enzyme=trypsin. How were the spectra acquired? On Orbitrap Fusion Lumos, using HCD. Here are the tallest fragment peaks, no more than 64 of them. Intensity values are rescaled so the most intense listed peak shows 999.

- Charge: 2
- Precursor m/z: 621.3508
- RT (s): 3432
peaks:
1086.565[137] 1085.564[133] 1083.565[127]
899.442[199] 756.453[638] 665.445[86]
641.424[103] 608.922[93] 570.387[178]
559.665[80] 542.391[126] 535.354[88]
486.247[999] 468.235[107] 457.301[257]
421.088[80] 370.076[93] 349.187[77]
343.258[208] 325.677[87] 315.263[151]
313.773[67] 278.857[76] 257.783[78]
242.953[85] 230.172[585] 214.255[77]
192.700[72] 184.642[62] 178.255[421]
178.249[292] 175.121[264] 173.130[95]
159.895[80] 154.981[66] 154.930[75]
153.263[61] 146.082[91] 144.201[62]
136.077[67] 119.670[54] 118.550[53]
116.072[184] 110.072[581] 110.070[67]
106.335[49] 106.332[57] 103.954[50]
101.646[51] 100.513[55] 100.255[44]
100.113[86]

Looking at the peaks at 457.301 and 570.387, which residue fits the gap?
The spacing of 113.086 matches leucine or isoleucine (L/I), whose residue mass is 113.084.

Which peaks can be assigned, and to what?
175.12 is y1 +R, 349.19 is y3 +SS, 486.25 is y4 +H, 899.44 is y8, 343.26 is b1 +[TMT6plex]-I, 457.30 is b2 +N, 570.39 is b3 +L, 641.42 is b4 +A, 756.45 is b5 +D, 468.24 is y4-H2O, 315.26 is a1, 542.39 is a3, 110.07 is immonium H, 230.17 is whole tag

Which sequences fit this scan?
  [TMT6plex]-INLADHSSR (confidence 99%)